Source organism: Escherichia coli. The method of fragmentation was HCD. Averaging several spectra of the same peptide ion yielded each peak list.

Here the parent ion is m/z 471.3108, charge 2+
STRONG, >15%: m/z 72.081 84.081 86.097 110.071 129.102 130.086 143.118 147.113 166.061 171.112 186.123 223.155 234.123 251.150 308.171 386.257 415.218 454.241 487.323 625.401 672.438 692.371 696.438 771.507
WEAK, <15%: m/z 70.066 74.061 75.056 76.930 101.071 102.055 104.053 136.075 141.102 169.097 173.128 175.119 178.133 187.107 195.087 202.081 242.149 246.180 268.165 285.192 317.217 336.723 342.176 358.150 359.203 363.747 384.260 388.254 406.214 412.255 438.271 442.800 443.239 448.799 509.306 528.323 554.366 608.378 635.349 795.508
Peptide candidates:
* IGVANKLVK, 98%
PTMs: none
Elemental formula: C43H80N12O11
Calculated mass: 940.6070 Da
Backbone bonds with an ion: 4 of 8
Stretches of unproven order: I1-G2, A4-L7
Assigned peaks:
m/z 72.081: imm. V
m/z 143.118: a2
m/z 147.113: y1
m/z 129.102: y1-H2O
m/z 130.086: y1-NH3
m/z 86.097: imm. L/I
m/z 171.112: b2
m/z 386.257: y7^2+
m/z 84.081: imm. K-NH3
m/z 771.507: y7
m/z 672.438: y6
m/z 696.438: b7
m/z 246.180: y2
m/z 342.176: int GVAN
m/z 336.723: y6^2+
m/z 795.508: b8